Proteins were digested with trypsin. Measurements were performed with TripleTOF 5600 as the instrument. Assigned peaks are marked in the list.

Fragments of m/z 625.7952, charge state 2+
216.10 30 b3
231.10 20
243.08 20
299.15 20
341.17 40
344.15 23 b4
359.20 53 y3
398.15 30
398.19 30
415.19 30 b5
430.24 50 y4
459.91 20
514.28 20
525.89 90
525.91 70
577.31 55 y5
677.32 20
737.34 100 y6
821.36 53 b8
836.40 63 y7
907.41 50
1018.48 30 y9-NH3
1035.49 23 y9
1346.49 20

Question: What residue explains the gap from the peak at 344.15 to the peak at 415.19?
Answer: The match is alanine (A): gap 71.04, residue mass 71.04.

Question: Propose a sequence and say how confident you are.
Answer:
* SGAQAVC[Carbamidomethyl]FAPDK | 99%